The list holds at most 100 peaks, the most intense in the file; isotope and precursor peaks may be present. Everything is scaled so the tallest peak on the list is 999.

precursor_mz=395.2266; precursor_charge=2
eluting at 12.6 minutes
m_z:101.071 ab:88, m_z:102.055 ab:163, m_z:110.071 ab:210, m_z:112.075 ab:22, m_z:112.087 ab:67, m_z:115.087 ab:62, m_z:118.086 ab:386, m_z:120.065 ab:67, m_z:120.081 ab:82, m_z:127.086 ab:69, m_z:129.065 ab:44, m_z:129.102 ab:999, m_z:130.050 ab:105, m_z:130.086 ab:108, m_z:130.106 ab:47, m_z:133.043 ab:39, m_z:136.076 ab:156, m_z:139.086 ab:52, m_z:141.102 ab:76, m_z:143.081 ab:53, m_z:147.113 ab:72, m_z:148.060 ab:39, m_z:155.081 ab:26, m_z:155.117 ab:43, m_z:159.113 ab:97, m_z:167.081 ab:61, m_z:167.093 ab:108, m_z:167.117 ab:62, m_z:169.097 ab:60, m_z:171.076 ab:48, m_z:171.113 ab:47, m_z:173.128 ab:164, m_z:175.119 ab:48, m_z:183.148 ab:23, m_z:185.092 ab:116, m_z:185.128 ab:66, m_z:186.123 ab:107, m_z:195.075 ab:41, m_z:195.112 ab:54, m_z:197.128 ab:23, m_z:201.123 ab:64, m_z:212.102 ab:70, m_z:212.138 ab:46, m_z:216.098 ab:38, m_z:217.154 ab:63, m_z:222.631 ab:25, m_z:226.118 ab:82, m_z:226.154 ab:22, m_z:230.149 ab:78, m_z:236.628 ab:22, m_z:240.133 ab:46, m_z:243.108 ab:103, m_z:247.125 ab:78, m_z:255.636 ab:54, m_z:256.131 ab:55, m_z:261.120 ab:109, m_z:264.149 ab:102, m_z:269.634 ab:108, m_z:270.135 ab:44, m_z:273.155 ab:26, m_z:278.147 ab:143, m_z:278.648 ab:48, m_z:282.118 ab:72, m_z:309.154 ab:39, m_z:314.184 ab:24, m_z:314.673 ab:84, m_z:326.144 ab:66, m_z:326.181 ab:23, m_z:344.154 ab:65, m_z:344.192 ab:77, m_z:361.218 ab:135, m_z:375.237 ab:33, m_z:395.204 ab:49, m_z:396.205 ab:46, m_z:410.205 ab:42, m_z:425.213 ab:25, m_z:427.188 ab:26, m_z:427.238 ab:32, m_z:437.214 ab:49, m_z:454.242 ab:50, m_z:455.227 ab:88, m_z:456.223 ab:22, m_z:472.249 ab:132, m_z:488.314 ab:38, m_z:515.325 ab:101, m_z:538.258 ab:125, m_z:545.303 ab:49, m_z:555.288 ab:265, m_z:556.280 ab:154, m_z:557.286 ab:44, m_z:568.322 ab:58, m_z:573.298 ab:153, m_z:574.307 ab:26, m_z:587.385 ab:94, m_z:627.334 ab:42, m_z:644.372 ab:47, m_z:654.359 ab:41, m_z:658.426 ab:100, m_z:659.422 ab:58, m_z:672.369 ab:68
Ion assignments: immonium Q 101.071 | y1 118.086 | b2-18 212.138 | y2 217.154 | b2 230.149 | b4^2 236.628 | b5-18^2 278.147 | b5-18^2 isotope 278.648 | int(TNQ-18) 326.144 | b3-18 326.181 | int(TNQ) 344.154 | b3 344.192 | b4-18 454.242 | b4-17 455.227 | b4 472.249 | a5 545.303 | b5-18 555.288 | b5 573.298 | b5 isotope 574.307 | a6 644.372 | b6-18 654.359 | b6 672.369
Best match: KTNQTVV [strong, 95%]
Mods: none
Chemical formula: C33H60N10O12
Calculated mass: 788.4392 Da
Bonds covered: 5 of 6
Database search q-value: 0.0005
Source protein: Large ribosomal subunit protein uL30 (rpmD, P19947)
Termini: one end was not made by the enzyme

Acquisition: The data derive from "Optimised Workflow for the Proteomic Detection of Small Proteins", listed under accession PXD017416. This one is from Bacillus subtilis subsp. subtilis str. 168. Conditions of this sample: strain: 168 trp+; material: cells (intracellular proteins); extract: Lys-C digest; method: Q Exactive, HCD. The technique used to fragment the peptides was HCD.